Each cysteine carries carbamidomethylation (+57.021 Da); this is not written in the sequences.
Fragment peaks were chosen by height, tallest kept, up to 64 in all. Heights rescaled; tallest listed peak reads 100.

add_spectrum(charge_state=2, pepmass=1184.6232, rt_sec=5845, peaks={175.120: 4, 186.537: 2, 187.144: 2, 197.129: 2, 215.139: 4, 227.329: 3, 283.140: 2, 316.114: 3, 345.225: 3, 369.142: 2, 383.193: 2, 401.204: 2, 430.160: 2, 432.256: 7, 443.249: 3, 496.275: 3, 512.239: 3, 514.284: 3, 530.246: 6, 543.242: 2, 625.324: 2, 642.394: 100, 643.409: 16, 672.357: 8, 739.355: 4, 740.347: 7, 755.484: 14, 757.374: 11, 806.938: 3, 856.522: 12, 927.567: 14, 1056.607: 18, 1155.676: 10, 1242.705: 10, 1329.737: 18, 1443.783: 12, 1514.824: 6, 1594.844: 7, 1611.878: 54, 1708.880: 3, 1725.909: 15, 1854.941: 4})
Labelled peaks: 175.120 -> y1, 187.144 -> a2, 197.129 -> b2-H2O, 215.139 -> b2, 283.140 -> int NPA, 316.114 -> int DAE, 345.225 -> y3, 401.204 -> int TLDA, 430.160 -> int DAEN, 432.256 -> y4, 443.249 -> b4, 496.275 -> b5-H2O, 514.284 -> b5, 625.324 -> b6-H2O, 642.394 -> y6, 739.355 -> b7-H2O, 740.347 -> b7-NH3, 755.484 -> y7, 757.374 -> b7, 856.522 -> y8, 927.567 -> y9, 1056.607 -> y10, 1155.676 -> y11, 1242.705 -> y12, 1329.737 -> y13, 1443.783 -> y14, 1514.824 -> y15, 1594.844 -> y16-NH3, 1611.878 -> y16, 1708.880 -> y17-NH3, 1725.909 -> y17, 1854.941 -> y18
Plausible peptides:
- LTLDAENPANSSVEATIPLSGLR: firm, 99%
Calculated mass: 2367.2282 Da | Error: +1.6 ppm | Bond coverage: 18 of 22 | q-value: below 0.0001 | Protein match: YceI family protein (Pden_0892, A1B0F9) | Order not shown by the fragments: L1-T2, L3-D4, P18-L19, G21-L22

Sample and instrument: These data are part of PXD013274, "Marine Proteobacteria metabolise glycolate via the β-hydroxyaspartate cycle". Organism(s): Paracoccus denitrificans PD1222. Sample details: strain: PD1222; material: cells; time: mid-exponential phase; extract: SDS lysate, tryptic peptides (SP3). The enzyme used for digestion was trypsin. Instrument = Q Exactive.